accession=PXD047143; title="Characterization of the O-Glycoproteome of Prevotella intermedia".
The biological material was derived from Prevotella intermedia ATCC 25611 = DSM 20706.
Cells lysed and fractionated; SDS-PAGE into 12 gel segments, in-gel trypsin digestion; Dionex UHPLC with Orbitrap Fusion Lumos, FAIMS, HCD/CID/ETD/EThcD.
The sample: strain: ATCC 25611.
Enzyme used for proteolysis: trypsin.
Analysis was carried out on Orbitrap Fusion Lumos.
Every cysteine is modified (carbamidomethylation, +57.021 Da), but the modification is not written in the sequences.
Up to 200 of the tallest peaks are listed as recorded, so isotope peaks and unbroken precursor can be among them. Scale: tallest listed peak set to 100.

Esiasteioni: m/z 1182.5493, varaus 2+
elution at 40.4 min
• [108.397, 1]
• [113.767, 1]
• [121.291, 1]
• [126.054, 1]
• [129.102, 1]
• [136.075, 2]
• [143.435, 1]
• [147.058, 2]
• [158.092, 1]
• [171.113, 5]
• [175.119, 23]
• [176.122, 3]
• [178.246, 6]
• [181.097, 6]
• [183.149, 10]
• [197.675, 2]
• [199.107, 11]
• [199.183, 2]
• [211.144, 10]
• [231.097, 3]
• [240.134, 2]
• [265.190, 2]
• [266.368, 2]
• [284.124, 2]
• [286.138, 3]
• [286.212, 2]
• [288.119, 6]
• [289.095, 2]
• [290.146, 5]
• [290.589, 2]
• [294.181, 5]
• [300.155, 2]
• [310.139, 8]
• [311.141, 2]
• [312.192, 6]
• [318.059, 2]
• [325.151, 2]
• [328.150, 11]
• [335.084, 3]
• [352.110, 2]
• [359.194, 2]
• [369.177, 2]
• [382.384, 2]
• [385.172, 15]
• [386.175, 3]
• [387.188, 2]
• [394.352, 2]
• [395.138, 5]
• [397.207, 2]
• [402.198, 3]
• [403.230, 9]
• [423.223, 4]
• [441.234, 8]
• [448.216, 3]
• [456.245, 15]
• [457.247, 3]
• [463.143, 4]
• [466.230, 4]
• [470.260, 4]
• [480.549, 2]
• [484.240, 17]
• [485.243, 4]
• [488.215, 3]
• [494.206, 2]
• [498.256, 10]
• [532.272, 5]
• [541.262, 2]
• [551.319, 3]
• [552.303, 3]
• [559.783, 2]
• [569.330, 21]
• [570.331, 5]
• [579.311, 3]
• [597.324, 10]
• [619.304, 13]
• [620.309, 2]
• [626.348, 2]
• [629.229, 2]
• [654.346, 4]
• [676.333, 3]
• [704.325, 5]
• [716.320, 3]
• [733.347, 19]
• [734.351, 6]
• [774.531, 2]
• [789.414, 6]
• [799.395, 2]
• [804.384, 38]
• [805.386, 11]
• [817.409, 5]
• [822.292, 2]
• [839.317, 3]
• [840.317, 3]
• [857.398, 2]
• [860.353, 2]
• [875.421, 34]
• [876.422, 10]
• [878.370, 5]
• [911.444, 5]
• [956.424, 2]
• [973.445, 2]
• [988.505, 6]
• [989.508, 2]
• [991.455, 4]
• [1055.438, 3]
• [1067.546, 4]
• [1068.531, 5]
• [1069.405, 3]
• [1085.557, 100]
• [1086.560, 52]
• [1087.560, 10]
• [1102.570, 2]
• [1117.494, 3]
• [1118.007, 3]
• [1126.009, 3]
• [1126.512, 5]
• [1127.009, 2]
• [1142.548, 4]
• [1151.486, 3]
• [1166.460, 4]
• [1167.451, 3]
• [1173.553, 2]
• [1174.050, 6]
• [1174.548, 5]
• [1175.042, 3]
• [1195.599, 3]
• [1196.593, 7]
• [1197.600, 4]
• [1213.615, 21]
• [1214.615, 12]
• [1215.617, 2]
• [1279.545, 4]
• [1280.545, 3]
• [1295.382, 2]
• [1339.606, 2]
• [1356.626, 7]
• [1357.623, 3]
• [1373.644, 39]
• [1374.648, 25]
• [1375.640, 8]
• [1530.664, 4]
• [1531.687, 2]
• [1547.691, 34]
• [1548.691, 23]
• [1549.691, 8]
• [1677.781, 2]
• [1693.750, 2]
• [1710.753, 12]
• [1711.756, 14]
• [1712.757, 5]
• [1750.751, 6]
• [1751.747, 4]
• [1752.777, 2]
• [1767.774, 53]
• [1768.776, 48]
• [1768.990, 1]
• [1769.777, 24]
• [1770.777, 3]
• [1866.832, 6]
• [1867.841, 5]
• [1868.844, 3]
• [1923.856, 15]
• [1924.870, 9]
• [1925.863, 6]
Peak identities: no ion series assigned
Top hit: unknown